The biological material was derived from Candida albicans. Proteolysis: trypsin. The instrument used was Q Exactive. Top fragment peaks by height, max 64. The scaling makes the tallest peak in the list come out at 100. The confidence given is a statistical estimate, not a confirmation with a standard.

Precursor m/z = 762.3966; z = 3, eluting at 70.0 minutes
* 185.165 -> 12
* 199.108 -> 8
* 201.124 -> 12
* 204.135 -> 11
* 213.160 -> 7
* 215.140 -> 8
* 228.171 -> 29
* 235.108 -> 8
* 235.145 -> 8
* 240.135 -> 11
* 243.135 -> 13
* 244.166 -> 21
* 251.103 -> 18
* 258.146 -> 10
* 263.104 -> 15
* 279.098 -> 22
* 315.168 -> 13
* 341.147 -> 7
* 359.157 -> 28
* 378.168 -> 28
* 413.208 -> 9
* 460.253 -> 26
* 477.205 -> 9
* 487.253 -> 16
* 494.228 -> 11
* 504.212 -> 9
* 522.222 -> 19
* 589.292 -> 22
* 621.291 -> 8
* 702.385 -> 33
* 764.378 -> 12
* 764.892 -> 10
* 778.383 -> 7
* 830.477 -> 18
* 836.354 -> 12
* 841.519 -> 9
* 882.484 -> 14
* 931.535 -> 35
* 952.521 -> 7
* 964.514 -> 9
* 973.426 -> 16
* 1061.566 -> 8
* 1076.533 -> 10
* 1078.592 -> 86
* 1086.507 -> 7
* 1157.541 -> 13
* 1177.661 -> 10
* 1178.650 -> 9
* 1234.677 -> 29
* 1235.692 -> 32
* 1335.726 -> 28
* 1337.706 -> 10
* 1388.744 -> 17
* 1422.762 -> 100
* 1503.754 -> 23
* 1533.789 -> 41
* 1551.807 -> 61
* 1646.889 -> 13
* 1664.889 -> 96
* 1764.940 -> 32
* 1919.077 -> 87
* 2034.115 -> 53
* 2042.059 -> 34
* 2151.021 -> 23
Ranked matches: not identified